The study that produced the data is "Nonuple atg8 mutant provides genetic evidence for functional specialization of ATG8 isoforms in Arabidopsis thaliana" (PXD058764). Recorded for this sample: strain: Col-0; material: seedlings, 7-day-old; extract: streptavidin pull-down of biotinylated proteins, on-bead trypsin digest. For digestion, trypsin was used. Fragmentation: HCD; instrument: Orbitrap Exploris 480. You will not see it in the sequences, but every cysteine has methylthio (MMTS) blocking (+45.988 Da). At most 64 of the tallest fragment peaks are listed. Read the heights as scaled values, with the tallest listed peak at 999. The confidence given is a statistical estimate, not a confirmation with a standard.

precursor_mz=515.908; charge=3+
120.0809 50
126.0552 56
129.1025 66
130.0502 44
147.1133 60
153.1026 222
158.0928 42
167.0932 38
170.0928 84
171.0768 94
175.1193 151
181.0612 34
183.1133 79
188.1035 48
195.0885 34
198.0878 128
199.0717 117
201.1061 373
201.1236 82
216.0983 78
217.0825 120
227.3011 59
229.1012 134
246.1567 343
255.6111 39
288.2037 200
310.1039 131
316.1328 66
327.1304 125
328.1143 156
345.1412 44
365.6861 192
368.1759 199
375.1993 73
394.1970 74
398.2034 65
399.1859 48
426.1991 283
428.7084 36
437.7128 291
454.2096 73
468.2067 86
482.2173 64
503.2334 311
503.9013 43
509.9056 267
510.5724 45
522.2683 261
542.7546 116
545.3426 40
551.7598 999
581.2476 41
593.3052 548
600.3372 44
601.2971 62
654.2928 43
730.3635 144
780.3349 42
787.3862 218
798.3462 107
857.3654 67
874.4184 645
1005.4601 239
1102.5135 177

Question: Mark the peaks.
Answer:
m/z 175.1193: y1
m/z 246.1567: y2
m/z 375.1993: y3
m/z 188.1035: y3++
m/z 522.2683: y4
m/z 593.3052: y5
m/z 730.3635: y6
m/z 365.6861: y6++
m/z 787.3862: y7
m/z 394.1970: y7++
m/z 874.4184: y8
m/z 437.7128: y8++
m/z 1005.4601: y9
m/z 503.2334: y9++
m/z 1102.5135: y10
m/z 551.7598: y10++
m/z 601.2971: y11++
m/z 216.0983: b2
m/z 345.1412: b3
m/z 158.0928: y1-NH3
m/z 428.7084: y8-H2O++
m/z 542.7546: y10-H2O++
m/z 198.0878: b2-H2O
m/z 199.0717: b2-NH3
m/z 327.1304: b3-H2O
m/z 328.1143: b3-NH3
m/z 426.1991: b4-H2O
m/z 654.2928: b6-H2O
m/z 798.3462: b8-H2O
m/z 468.2067: b9-H2O++
m/z 509.9056: prec-H2O+++
m/z 167.0932: internal GH-CO
m/z 195.0885: internal GH
m/z 201.1061: internal PM-CO
m/z 217.0825: internal SE
m/z 229.1012: internal PM
m/z 316.1328: internal PMS
m/z 581.2476: internal PMSGHA
m/z 120.0809: immonium F

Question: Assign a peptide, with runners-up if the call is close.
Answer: QSEVPMSGHAFEAR, probability 99%